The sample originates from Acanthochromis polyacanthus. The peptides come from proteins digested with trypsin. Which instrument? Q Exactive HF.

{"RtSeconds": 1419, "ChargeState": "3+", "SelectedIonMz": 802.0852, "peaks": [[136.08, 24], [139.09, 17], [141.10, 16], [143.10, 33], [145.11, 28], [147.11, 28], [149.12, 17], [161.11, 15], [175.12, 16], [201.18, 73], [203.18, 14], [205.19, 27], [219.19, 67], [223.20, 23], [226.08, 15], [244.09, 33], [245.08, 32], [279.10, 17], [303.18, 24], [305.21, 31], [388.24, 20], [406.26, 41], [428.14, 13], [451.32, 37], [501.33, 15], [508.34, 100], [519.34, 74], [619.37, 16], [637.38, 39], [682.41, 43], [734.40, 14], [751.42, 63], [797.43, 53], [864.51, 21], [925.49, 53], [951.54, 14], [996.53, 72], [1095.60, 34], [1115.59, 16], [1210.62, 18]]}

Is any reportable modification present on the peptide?
Yes, an iTRAQ 8-plex tag on the N-terminus and an iTRAQ 8-plex tag on K16.

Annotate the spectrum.
451.32  y_1 +K(itraq8)
508.34  y_2 +G
637.38  y_3 +E
751.42  y_4 +N
864.51  y_5 +L
951.54  y_6 +S
406.26  b_1 +(itraq8)-T
519.34  b_2 +I
682.41  b_3 +Y
797.43  b_4 +D
925.49  b_5 +Q
996.53  b_6 +A
1095.60  b_7 +V
1210.62  b_8 +D
619.37  y_3-H2O
734.40  y_4-NH3
501.33  b_2-H2O
244.09  int DQ
245.08  int DE
279.10  int YD
136.08  imm. Y
305.21  whole tag

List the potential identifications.
(itraq8)-TIYDQAVDENSLNEGK(itraq8)
How sure: 0.99

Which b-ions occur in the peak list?
b1, b2, b3, b4, b5, b6, b7 and b8.

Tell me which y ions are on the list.
y1, y2, y3, y4, y5 and y6.

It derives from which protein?
hexokinase (A0A3Q1FQF1), residues 723 to 738.